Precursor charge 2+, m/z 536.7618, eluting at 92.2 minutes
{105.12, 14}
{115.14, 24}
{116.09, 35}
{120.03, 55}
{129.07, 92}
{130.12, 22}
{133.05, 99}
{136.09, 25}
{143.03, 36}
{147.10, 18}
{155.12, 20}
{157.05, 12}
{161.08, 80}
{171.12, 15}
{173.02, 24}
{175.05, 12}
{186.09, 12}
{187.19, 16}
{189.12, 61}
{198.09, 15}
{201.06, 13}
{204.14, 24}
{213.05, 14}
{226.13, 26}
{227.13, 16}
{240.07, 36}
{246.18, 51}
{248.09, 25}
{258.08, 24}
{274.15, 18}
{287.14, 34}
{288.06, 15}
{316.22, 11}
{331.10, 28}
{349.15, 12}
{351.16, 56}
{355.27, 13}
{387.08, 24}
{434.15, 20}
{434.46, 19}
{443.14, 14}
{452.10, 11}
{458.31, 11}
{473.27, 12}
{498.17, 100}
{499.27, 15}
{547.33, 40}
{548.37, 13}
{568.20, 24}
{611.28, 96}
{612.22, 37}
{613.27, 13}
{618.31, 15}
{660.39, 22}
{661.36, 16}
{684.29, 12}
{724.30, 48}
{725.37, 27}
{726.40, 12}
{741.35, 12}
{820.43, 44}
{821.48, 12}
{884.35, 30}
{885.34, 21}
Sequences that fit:
- TSC(+57.02)LLFM(+15.99)GK (0.99)
PTMs: carbamidomethylation on C3 and oxidation on M7; Theoretical neutral mass: 1071.5093 Da; Explained intensity: 45%; Bond coverage: 7 of 8; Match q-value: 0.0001; Protein: Heparin cofactor 2 (Serpind1, P49182); Location: 463-471; Protein's organism: Mus musculus; Residues whose order the peaks leave open: T1-S2
Peak assignments: 498.17 is y4, 611.28 is y5, 129.07 is y1-H2O, 161.08 is a2, 189.12 is b2, 351.16 is y3, 120.03 is F immonium, 724.30 is y6, 612.22 is y5 13C, 884.35 is y7, 331.10 is b3-H2O, 725.37 is y6 13C, 204.14 is y2, 885.34 is y7 13C, 147.10 is y1, 499.27 is y4 13C, 171.12 is b2-H2O, 349.15 is b3, 186.09 is y2-H2O

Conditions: The sample comes from Mus musculus. The peptides come from proteins digested with trypsin. The fragment scans are low resolution (about ±0.5 m/z).